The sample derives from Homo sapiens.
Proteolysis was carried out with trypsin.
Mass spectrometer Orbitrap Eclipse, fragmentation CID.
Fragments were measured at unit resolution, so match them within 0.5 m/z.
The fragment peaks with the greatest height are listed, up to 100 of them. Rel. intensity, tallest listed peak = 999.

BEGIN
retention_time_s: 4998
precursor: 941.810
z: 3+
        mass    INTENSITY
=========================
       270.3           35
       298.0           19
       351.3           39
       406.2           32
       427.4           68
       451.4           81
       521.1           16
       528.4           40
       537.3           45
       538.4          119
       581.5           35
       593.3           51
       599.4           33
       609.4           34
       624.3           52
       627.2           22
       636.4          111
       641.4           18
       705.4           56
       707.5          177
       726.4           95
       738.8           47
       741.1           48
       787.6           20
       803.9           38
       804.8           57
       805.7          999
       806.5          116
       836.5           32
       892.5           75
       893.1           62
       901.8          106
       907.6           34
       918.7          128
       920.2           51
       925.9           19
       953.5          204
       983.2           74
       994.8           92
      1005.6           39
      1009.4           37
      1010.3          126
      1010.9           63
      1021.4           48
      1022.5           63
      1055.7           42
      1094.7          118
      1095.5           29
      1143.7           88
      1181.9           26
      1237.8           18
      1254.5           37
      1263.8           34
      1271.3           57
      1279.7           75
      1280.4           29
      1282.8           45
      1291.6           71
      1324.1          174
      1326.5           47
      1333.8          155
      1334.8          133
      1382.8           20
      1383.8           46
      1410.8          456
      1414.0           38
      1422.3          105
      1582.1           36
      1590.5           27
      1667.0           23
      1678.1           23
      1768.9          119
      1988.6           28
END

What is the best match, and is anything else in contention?
(+304.21)-SEDSIADQMEPTC(+57.02)HLPAVSK(+304.21) (confidence 99%)

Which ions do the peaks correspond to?
| m/z | ion |
|---|---|
| 805.7 | y5 |
| 1410.8 | b10 |
| 953.5 | b14++ |
| 707.5 | y10++ |
| 918.7 | y6 |
| 1010.3 | b15++ |
| 538.4 | y2 |
| 1768.9 | b13 |
| 806.5 | y5 M+1 |
| 636.4 | b3 |
| 901.8 | y13++ or y6-NH3 |
| 994.8 | y15++ |
| 451.4 | y1 |
| 1022.5 | b7 |
| 705.4 | b4-H2O |
| 1055.7 | y7 |
| 528.4 | y7++ |
| 1414.0 | y10 |
| 1263.8 | b9-H2O |
| 907.6 | b6 |
| 836.5 | b5 |

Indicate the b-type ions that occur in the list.
b3, b5, b6, b7, b10, b13, b14 and b15.

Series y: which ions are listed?
y1, y2, y5, y6, y7, y10 and y15.

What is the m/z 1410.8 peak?
The peak at m/z 1410.8 belongs to b10, i.e. the first 10 residues (SEDSIADQME), charge 1+.

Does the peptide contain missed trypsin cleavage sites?
There are none.